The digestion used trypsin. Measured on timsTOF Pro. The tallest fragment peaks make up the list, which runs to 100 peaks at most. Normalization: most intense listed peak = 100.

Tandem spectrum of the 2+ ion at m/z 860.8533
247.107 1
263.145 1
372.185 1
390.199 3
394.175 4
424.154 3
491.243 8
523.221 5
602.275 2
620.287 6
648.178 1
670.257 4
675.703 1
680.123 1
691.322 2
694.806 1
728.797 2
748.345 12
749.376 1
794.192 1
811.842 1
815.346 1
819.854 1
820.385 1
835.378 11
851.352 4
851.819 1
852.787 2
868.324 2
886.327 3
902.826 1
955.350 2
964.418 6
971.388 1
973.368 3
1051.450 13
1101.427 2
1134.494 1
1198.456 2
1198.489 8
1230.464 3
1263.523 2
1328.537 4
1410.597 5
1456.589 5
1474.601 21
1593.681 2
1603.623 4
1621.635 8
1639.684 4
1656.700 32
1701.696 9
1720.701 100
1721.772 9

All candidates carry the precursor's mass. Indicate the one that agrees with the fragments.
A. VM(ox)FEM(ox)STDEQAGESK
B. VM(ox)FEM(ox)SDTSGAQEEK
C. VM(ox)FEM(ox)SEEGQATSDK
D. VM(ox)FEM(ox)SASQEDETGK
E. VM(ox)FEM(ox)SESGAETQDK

(E)
Matched b and y ions stand at 13 for A, 11 for B, 11 for C, 9 for D and 19 for E.

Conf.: 0.99
Ions assigned: 247.107: b2, 372.185: y3-H2O, 390.199: y3, 394.175: b3, 424.154: internal M(ox)FE, 491.243: y4, 523.221: b4, 602.275: y5-H2O, 620.287: y5, 670.257: b5, 691.322: y6, 728.797: y13-H2O^2, 748.345: y7, 835.378: y8, 868.324: b7-H2O, 886.327: b7, 955.350: b8-H2O, 964.418: y9, 973.368: b8, 1051.450: y10, 1101.427: b10, 1134.494: y11-CH4SO, 1198.489: y11, 1230.464: b11, 1263.523: y12-CH4SO, 1410.597: y13-CH4SO, 1456.589: y13-H2O, 1474.601: y13, 1603.623: y14-H2O, 1621.635: y14, 1720.701: prec